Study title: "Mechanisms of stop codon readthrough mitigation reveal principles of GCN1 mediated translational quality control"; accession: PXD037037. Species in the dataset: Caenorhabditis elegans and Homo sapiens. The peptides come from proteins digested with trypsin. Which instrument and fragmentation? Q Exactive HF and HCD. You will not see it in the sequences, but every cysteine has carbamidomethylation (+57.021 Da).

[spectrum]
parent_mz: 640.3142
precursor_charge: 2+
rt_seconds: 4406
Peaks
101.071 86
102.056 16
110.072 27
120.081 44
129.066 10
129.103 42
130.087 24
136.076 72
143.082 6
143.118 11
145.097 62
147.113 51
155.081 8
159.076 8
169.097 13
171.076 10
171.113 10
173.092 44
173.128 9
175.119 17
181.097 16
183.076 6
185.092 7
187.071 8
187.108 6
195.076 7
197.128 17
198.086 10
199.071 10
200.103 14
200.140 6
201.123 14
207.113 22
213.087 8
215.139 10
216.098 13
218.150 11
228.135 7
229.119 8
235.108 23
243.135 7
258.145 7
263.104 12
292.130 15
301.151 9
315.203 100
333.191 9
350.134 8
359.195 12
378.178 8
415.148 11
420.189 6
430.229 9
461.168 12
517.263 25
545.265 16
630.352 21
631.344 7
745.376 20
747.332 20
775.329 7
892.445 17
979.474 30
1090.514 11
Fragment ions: Imm-Q (101.07) | Imm-F (120.08) | y1-H2O (129.10) | y1-NH3 (130.09) | a2 (145.10) | y1 (147.11) | b2-H2O (155.08) | int(PA) (169.10) | b2 (173.09) | int(DP-CO) (185.09) | int(QS-H2O) (198.09) | int(AQ) (200.10) | y2-H2O (200.14) | y2-NH3 (201.12) | int(SF-CO) (207.11) | int(DP) (213.09) | int(QS) (216.10) | y2 (218.15) | int(DL) (229.12) | int(SF) (235.11) | int(FD) (263.10) | b3 (301.15) | y3 (315.20) | int(SFD) (350.13) | y4 (430.23) | y5 (517.26) | y10-H2O 2+ (545.27) | y6 (630.35) | y7 (745.38) | y8 (892.45) | y9 (979.47) | y10-NH3 (1090.51)
Leading candidate: TAQSFDLSDPAK
Certainty: almost certain
Modified residues: none; Calculated monoisotopic mass: 1278.6092 Da; Error: +3.6 ppm; Explained intensity: 66%; Bond coverage: 10 of 11; Residues the ladder does not order: T1-A2